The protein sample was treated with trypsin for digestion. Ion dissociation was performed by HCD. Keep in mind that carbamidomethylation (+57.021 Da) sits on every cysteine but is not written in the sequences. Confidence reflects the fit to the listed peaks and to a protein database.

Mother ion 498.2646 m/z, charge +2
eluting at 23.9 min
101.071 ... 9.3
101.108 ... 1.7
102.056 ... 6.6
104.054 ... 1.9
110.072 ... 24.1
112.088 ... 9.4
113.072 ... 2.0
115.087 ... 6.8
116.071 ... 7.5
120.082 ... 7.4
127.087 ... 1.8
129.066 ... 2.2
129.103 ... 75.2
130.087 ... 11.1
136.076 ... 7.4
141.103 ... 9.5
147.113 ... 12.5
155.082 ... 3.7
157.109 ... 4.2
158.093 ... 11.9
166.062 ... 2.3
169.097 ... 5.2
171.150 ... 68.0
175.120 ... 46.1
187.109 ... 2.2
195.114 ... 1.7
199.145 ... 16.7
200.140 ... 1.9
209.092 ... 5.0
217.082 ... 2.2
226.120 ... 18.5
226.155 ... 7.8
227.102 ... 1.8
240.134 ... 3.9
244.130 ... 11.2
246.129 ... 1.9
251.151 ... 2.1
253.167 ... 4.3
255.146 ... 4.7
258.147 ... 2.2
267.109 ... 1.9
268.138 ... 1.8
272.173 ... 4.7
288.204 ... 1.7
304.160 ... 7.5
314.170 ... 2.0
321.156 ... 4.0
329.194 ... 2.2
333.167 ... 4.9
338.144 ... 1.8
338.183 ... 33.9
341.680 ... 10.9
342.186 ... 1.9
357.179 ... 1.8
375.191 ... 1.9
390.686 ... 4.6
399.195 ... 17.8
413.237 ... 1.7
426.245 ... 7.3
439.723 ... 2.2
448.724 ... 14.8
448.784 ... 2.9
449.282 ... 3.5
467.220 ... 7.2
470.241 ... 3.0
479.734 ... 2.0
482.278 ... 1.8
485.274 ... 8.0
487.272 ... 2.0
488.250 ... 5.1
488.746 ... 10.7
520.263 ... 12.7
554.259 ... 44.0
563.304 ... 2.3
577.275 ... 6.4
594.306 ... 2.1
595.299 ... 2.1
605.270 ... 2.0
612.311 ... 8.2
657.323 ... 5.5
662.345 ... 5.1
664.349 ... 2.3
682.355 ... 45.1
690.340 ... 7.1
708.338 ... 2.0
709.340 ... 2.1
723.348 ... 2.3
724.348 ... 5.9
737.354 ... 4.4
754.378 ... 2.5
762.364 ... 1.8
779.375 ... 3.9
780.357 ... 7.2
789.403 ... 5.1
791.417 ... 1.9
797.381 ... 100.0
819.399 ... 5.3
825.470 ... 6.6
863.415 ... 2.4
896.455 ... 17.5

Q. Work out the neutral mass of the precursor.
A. Applying (m/z − 1.00728) × 2 yields 994.515 Da.

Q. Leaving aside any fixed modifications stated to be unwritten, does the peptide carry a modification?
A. None to report.

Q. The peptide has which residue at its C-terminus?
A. Arginine, i.e. R.

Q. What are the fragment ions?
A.
| m/z | ion |
|---|---|
| 101.108 | immonium K |
| 102.056 | immonium E |
| 112.088 | immonium R-NH3 |
| 136.076 | immonium Y |
| 157.109 | y1-H2O |
| 158.093 | y1-NH3 |
| 171.150 | a2 |
| 175.120 | y1 |
| 199.145 | b2 |
| 217.082 | SE internal |
| 244.130 | DK internal |
| 314.170 | b3 |
| 321.156 | y2-NH3 |
| 333.167 | y5-NH3^2 |
| 338.183 | y2 |
| 341.680 | y5^2 |
| 390.686 | y6-NH3^2 |
| 399.195 | y6^2 |
| 439.723 | y7-H2O^2 |
| 448.724 | y7^2 |
| 554.259 | y4 |
| 664.349 | y5-H2O |
| 682.355 | y5 |
| 779.375 | y6-H2O |
| 780.357 | y6-NH3 |
| 797.381 | y6 |
| 896.455 | y7 |

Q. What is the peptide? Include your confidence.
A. VVDKSEYR (0.99)

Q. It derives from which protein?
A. Condensin-2 complex subunit D3 (NCAPD3, P42695), residues 364 to 371.